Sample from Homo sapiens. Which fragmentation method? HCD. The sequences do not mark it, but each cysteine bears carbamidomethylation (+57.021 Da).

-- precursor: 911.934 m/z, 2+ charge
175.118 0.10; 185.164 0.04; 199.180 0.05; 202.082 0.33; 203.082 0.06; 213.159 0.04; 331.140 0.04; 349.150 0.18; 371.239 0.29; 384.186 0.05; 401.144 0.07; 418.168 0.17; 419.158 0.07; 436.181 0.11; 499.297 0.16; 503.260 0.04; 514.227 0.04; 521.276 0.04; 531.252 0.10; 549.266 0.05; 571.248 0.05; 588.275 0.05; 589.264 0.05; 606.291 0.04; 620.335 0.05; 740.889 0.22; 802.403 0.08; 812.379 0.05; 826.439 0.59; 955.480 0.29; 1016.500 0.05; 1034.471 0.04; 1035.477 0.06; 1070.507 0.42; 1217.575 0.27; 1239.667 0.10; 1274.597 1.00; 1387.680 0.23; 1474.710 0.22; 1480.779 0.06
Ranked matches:
* SNFSLGFDEPTEQPVR (99%)
Formula: C80H119N21O28; Theoretical neutral mass: 1821.8533 Da; Share of listed intensity explained: 80%; Bonds covered: 11 of 15; Observed mass: 1821.853 Da
Explained peaks: 175.118 is y1, 371.239 is y3, 499.297 is y4, 826.439 is y7, 955.480 is y8, 1070.507 is y9, 1217.575 is y10, 1274.597 is y11, 1387.680 is y12, 1474.710 is y13, 202.082 is b2, 349.150 is b3, 436.181 is b4, 549.266 is b5, 606.291 is b6, 331.140 is b3-18, 418.168 is b4-18, 419.158 is b4-17, 531.252 is b5-18, 588.275 is b6-18, 589.264 is b6-17